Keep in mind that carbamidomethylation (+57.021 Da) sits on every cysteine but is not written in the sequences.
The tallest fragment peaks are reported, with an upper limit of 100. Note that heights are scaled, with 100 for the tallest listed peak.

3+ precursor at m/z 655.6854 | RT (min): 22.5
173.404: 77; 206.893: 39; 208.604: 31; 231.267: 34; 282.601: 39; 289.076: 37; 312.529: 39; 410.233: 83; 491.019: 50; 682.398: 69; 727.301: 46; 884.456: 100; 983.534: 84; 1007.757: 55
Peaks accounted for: 884.456 = y9+ | 983.534 = y10+ | 410.233 = b7++ | 682.398 = b6+
Rank 1: RVNAQLHYVGGAPEVAQR
Certainty: about even, 60%
Could also be: something unlisted, about even, 40%
Neutral mass: 1964.034 Da

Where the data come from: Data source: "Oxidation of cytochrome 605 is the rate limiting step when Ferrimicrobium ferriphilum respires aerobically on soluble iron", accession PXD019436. The material is from Ferrimicrobium acidiphilum DSM 19497. Conditions of this sample: strain: DSM 19497; material: cells. The proteins were cleaved with trypsin. Acquisition: HCD on Orbitrap Fusion.